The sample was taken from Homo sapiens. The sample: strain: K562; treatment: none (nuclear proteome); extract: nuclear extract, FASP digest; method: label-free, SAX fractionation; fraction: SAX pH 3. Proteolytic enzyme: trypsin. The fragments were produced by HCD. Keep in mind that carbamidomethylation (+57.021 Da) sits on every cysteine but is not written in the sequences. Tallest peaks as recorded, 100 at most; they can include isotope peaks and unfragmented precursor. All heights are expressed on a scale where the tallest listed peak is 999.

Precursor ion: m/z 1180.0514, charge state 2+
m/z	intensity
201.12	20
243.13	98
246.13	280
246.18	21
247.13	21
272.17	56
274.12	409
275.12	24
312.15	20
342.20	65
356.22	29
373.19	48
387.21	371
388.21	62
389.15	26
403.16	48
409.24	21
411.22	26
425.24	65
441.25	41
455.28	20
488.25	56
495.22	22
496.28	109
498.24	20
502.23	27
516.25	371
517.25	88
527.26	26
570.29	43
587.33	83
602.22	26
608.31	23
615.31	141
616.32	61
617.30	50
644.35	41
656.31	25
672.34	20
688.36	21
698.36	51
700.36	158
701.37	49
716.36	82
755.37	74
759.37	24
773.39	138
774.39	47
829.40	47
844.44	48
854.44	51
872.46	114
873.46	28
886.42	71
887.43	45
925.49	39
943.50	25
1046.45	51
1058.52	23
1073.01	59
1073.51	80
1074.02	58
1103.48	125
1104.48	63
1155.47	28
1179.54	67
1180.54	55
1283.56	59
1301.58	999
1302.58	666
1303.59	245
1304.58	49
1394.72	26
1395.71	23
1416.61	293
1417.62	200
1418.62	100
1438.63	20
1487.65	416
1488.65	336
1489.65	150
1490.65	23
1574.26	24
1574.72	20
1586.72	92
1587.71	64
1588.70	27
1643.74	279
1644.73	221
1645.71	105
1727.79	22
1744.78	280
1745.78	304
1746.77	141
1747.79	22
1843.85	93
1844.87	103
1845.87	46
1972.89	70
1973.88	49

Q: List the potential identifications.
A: CLLEVTGVADPTGCGEGFSYVK
Estimated probability: 99%
Not ruled out: none close

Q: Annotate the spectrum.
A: 201.12 -> int(VT) | 243.13 -> int(LE) | 246.13 -> a(2) | 246.18 -> y(2) | 247.13 -> a(2) iso1 | 274.12 -> b(2) | 275.12 -> b(2) iso1 | 342.20 -> int(LEV) | 356.22 -> int(LLE) | 387.21 -> b(3) | 388.21 -> b(3) iso1 | 409.24 -> y(3) | 488.25 -> a(4) | 496.28 -> y(4) | 498.24 -> b(4)-H2O | 516.25 -> b(4) | 517.25 -> b(4) iso1 | 602.22 -> int(PTGCGE) | 615.31 -> b(5) | 698.36 -> b(6)-H2O | 700.36 -> y(6) | 701.37 -> y(6) iso1 | 716.36 -> b(6) | 755.37 -> b(7)-H2O | 773.39 -> b(7) | 774.39 -> b(7) iso1 | 829.40 -> y(7) | 854.44 -> b(8)-H2O | 872.46 -> b(8) | 873.46 -> b(8) iso1 | 886.42 -> y(8) | 887.43 -> y(8) iso1 | 925.49 -> b(9)-H2O | 943.50 -> b(9) | 1046.45 -> y(9) | 1058.52 -> b(10) | 1103.48 -> y(10) | 1104.48 -> y(10) iso1 | 1283.56 -> y(12)-H2O | 1301.58 -> y(12) | 1302.58 -> y(12) iso1 | 1303.59 -> y(12) iso2 | 1304.58 -> y(12) iso3 | 1416.61 -> y(13) | 1417.62 -> y(13) iso1 | 1418.62 -> y(13) iso2 | 1487.65 -> y(14) | 1488.65 -> y(14) iso1 | 1489.65 -> y(14) iso2 | 1490.65 -> y(14) iso3 | 1586.72 -> y(15) | 1643.74 -> y(16) | 1744.78 -> y(17) | 1745.78 -> y(17) iso1 | 1746.77 -> y(17) iso2 | 1747.79 -> y(17) iso3 | 1843.85 -> y(18) | 1972.89 -> y(19) | 1973.88 -> y(19) iso1

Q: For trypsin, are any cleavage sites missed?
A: Count: 0.

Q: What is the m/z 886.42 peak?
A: Ion y(8) is the peak at m/z 886.42: the last 8 residues (GEGFSYVK), charge 1+.